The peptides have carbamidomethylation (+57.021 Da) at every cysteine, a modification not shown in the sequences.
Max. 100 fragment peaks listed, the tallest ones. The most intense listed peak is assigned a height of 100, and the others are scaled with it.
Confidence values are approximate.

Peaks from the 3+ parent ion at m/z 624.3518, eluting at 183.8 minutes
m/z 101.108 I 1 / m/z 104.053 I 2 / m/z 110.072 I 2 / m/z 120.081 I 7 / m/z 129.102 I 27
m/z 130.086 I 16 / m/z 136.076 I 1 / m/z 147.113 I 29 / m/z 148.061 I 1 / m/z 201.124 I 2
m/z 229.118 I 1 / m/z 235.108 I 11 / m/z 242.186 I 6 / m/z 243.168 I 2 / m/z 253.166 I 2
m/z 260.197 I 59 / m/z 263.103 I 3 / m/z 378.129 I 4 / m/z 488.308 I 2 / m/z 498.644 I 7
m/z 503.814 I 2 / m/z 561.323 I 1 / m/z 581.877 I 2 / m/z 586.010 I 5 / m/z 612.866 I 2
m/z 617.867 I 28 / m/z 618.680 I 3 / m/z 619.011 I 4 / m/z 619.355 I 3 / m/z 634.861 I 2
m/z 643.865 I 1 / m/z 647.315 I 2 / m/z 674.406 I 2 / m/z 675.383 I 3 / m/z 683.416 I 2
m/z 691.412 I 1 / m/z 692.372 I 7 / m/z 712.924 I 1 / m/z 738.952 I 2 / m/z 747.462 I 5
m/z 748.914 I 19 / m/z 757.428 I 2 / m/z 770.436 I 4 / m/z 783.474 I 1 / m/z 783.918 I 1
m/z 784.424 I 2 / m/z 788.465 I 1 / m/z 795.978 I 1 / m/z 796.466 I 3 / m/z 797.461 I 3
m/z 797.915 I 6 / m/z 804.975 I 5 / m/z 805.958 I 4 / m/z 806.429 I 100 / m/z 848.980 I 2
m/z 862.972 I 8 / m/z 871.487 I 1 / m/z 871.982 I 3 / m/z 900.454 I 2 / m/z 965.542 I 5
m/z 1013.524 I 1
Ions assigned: y1 at 147.113; y2 at 260.197; y4 at 488.308; y11^2 at 612.866; y13^2 at 747.462; y13^3 at 498.644; y14^2 at 804.975; y15^3 at 586.010; b2 at 263.103; b3 at 378.129; b5 at 647.315; b8 at 900.454; b11^2 at 634.861; b12^2 at 692.372; b13^2 at 748.914; b14^2 at 806.429; b15^2 at 862.972; y1-H2O at 129.102; y1-NH3 at 130.086; y2-H2O at 242.186; y2-NH3 at 243.168; y13-NH3^2 at 738.952; y14-H2O^2 at 795.978; y14-NH3^2 at 796.466; b14-NH3^2 at 797.915; a2 at 235.108; p-NH3^3 at 618.680; int DL-CO at 201.124; int DL at 229.118; imm(K) at 101.108; imm(F) at 120.081; p-NH3^3+i at 619.011
Shortlist:
1. N(deam)FDLRPGVIVRDLDLK [99%]
Modified residues: deamidation on N1 | Error: +1.2 ppm | Bonds covered: 10 of 15 | Observed mass: 1870.034 Da | Residues whose order the peaks leave open: L4-R5, P6-V8, I9-R11

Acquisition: In terms of species, the sample is from Homo sapiens. Sample details: method: Q Exactive, LC-MS/MS. Protease for the digest: trypsin. Fragmentation type: HCD.